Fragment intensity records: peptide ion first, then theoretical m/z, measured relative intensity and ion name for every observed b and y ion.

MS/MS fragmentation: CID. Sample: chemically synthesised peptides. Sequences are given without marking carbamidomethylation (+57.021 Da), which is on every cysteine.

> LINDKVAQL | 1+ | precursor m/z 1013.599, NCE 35
341.218	5	b3
456.245	12	b4
558.361	9	y5
584.340	26	b5
673.388	11	y6
683.409	86	b6
754.446	56	b7
787.431	14	y7
882.504	100	b8
900.515	7	y8

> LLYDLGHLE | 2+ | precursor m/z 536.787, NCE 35
227.175	27	b2
228.116	3	y4^2
261.145	2	y2
390.239	5	b3
398.203	3	y3
423.703	12	y7^2
455.225	19	y4
463.261	2	b8^2
480.245	3	y8^2
505.266	9	b4
568.309	10	y5
618.350	9	b5
675.371	2	b6
683.336	18	y6
812.430	3	b7
846.399	100	y7
925.514	3	b8
959.483	3	y8

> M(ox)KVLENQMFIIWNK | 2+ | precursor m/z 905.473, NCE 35
276.138	7	b2
375.206	29	b3
430.221	11	b7^2
447.235	61	y3
488.290	11	b4
560.319	57	y4
569.275	7	b9^2
617.333	21	b5
625.817	14	b10^2
673.403	25	y5
682.359	14	b11^2
718.374	7	y11^2
731.376	11	b6
767.908	11	y12^2
775.399	21	b12^2
820.472	43	y6
831.955	29	y13^2
832.420	43	b13^2
859.434	64	b7
951.512	18	y7
990.475	25	b8
1079.571	14	y8
1137.543	21	b9
1193.614	68	y9
1250.627	64	b10
1322.656	50	y10
1363.711	71	b11
1435.740	100	y11
1534.809	29	y12
1549.791	18	b12
1662.904	4	y13
1663.833	7	b13

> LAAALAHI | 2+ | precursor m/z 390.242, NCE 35
132.102	2	y1
185.128	38	b2
256.166	9	b3
269.161	3	y2
298.182	3	y6^2
324.695	5	b7^2
327.203	10	b4
333.700	3	y7^2
340.198	11	y3
440.287	8	b5
453.282	14	y4
511.324	2	b6
524.319	14	y5
595.356	100	y6
648.383	5	b7
666.393	10	y7

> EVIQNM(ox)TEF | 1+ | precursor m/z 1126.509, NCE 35
470.261	1	b4
543.212	7	y4
584.304	10	b5
657.255	32	y5
731.339	21	b6
785.313	43	y6
832.387	24	b7
898.398	55	y7
961.430	100	b8

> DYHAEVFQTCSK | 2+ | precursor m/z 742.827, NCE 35
234.145	3	y2
358.156	2	b6^2
385.679	1	y6^2
394.175	9	y3
416.156	54	b3
431.690	2	b7^2
435.213	1	y7^2
487.194	22	b4
495.223	25	y4
499.734	5	y8^2
535.253	2	y9^2
546.243	3	b9^2
603.782	100	y10^2
616.236	37	b5
623.282	24	y5
626.259	5	b10^2
669.775	15	b11^2
685.314	91	y11^2
715.305	57	b6
770.350	68	y6
862.373	18	b7
869.419	45	y7
990.432	16	b8
998.461	75	y8
1069.498	89	y9
1091.479	5	b9
1206.557	3	y10
1251.510	5	b10
1338.542	3	b11

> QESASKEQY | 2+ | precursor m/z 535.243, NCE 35
182.081	62	y1
258.108	15	b2
310.140	15	y2
327.658	23	y5^2
363.177	8	y6^2
380.677	31	b7^2
406.693	23	y7^2
439.182	23	y3
444.707	85	b8^2
503.210	38	b5
567.277	46	y4
631.305	23	b6
654.309	100	y5
725.346	23	y6
760.347	15	b7
812.378	46	y7
888.406	15	b8